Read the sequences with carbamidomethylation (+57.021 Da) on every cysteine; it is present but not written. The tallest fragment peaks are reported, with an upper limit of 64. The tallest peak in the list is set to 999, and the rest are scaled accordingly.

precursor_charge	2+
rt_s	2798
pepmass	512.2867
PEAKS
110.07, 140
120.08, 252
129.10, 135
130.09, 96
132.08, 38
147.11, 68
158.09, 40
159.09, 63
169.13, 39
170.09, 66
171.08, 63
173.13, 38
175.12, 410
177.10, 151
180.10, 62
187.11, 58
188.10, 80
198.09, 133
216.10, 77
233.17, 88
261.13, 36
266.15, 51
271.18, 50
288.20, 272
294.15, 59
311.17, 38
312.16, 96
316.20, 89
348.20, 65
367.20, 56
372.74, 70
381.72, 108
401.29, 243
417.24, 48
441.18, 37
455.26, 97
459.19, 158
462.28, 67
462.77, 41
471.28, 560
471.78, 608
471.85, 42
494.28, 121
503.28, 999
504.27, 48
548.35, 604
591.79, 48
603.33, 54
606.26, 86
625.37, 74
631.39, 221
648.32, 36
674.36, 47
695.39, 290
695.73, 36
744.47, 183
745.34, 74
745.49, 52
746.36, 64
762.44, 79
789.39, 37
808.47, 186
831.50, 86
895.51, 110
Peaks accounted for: 175.12 (y1); 288.20 (y2); 401.29 (y3); 548.35 (y4); 695.39 (y5); 348.20 (y5^2); 808.47 (y6); 895.51 (y7); 216.10 (b2); 158.09 (y1-NH3); 271.18 (y2-NH3); 631.39 (y5-CH4SO); 316.20 (y5-CH4SO^2); 744.47 (y6-CH4SO); 198.09 (b2-H2O); 311.17 (b3-H2O); 312.16 (b3-NH3); 459.19 (b4-NH3); 606.26 (b5-NH3); 188.10 (a2); 503.28 (precursor-H2O^2); 261.13 (internal LM[Oxidation]); 120.08 (imm F)
Match: QSLM[Oxidation]FLIR
Assignment confidence: confident, 99%
Mods: oxidation on M4
Formula: C46H78N12O12S
Monoisotopic mass: 1022.5583 Da
Mass error: +0.5 ppm
Explained intensity: 55%
Backbone bonds with an ion: 7 of 7
Peptide ends: one end was not made by the enzyme
Order taken from the database: none

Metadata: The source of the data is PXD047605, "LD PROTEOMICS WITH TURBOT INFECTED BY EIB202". The origin of the sample is Scophthalmus maximus. Experimental condition: material: liver lipid droplets; time: 48 hours post-injection; treatment: PBS injection (control). Proteolysis: trypsin. Precursors were fragmented using HCD; instrument: Q Exactive HF.